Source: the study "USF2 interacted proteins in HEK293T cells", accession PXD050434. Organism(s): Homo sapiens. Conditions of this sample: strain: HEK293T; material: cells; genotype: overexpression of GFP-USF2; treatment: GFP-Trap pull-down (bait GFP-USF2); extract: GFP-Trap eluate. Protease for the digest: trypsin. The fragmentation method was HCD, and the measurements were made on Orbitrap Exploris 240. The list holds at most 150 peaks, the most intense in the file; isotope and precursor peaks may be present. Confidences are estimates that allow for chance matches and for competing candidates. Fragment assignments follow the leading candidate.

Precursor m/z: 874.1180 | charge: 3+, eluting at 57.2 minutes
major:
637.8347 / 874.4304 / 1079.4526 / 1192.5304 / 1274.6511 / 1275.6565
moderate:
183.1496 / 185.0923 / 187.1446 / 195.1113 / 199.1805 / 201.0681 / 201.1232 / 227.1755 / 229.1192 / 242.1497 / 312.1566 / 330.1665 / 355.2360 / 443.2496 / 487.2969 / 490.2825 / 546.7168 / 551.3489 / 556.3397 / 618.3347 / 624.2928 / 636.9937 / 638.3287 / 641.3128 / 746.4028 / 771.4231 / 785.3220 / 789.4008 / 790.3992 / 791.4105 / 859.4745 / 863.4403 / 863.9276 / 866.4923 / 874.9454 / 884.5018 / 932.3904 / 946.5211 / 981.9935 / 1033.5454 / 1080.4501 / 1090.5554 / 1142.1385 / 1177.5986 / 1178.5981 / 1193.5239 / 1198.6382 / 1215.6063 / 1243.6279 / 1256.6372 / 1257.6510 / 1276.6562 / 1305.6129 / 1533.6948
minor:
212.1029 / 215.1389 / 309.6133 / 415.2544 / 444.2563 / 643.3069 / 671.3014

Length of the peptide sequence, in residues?
24 residues long.

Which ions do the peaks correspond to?
internal-PS	185.0923
internal-TI-CO	187.1446
a2+	199.1805
internal-IS	201.1232
internal-TI	215.1389
b2+	227.1755
internal-DL	229.1192
internal-LQ	242.1497
b3+	355.2360
y4+	490.2825
b5-H2O+	551.3489
y5+	618.3347
y12++	637.8347
y6+	746.4028
b7+	771.4231
y7+	859.4745
b8-H2O+	866.4923
b8+	884.5018
y8+	946.5211
y9+	1033.5454
y10+	1090.5554
y11+	1177.5986
y11+ isotope	1178.5981
b11-H2O+	1215.6063
y12-H2O+	1256.6372
y12+	1274.6511
y12+ isotope	1275.6565
y12+ 2nd isotope	1276.6562

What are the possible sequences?
LLQTISDLMMSLPSGSSLQQMALR (confidence 0.99)

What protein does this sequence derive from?
E3 ubiquitin-protein ligase MYCBP2 (MYCBP2, O75592), residues 3656 to 3679.

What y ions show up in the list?
y4, y5, y6, y7, y8, y9, y10, y11 and y12.

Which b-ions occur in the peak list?
b2, b3, b7 and b8.

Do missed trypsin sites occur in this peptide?
There are none.